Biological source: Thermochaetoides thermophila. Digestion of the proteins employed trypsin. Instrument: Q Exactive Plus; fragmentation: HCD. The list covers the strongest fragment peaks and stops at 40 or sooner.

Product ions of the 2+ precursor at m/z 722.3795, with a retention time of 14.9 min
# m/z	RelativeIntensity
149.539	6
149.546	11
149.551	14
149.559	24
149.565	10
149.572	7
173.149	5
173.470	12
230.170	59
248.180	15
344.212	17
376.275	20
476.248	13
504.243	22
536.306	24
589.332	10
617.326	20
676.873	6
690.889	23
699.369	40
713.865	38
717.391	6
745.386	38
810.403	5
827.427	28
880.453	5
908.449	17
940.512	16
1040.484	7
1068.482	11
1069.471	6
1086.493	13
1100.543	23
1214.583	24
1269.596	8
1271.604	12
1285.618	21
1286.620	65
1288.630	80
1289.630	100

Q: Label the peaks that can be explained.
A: y1 +K[TMT6plex] 376.28, y2 +C[Carbamidomethyl] 536.31, y3 +Y 699.37, y4 +Q 827.43, y5 +L 940.51, y6 +C[Carbamidomethyl] 1100.54, b1 +[TMT6plex]-N 344.21, b2 +C[Carbamidomethyl] 504.24, b3 +L 617.33, b4 +Q 745.39, b5 +Y 908.45, b6 +C[Carbamidomethyl] 1068.48, y4-17 810.40, a2 476.25, a3 589.33, a4 717.39, a5 880.45, a6 1040.48, precursor-17^2 713.87, whole tag 230.17

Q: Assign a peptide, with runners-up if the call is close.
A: [TMT6plex]-NC[Carbamidomethyl]LQYC[Carbamidomethyl]K[TMT6plex] (near certain, 99%)